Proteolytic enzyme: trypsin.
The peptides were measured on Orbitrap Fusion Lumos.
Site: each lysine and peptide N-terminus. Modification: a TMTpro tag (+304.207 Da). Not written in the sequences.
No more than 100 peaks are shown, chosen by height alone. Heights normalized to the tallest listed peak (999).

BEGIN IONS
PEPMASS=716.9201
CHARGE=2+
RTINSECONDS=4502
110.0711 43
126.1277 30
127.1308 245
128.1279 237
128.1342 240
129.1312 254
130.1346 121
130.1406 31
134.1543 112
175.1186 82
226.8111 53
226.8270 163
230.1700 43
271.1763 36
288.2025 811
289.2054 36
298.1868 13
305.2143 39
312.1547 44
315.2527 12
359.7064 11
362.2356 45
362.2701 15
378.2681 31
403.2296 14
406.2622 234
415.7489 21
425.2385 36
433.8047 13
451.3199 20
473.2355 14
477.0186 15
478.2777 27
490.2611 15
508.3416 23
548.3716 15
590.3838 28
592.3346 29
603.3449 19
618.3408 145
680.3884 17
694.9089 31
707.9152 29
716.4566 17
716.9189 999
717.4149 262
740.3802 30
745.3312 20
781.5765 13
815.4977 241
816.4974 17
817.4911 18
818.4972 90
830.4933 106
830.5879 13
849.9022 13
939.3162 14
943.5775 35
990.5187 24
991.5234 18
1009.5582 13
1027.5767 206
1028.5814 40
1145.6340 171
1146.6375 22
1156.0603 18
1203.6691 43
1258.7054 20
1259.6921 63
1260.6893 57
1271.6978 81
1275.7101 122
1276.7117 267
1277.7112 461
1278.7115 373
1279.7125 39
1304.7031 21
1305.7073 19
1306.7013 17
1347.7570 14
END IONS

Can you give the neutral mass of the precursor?
Neutral mass = 2 × (m/z − 1.00728) = 1431.826 Da.

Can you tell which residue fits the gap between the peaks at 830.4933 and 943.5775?
Observed difference: 113.0842. Matching residue: leucine or isoleucine (L/I). Residue mass: 113.0841.

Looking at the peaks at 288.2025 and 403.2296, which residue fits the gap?
Delta = 115.0271; match: aspartate (D) (residue mass 115.0269).

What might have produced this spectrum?
TPDVLLSDIR
Probability: 0.99
Lower-ranked matches: none

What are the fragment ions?
precursor^2 at 716.9189; y(2) at 288.2025; precursor^2+i at 717.4149; reporter at 129.1312; reporter at 127.1308; y(7) at 815.4977; reporter at 128.1342; reporter at 128.1279; b(1) at 406.2622; y(9) at 1027.5767; b(8) at 1145.6340; b(3) at 618.3408; reporter at 130.1346; reporter at 134.1543; b(5) at 830.4933; y(1) at 175.1186; internal PDV at 312.1547; y(9)+i at 1028.5814; whole tag at 305.2143; y(2)-17 at 271.1763; internal PDVL at 425.2385; y(2)+i at 289.2054; b(6) at 943.5775; a(1) at 378.2681; reporter at 130.1406; reporter at 126.1277; precursor-18^2 at 707.9152; b(8)+i at 1146.6375; y(5) at 603.3449; y(7)+i at 816.4974; y(4) at 490.2611; y(4)-17 at 473.2355; y(3) at 403.2296; y(9)-18 at 1009.5582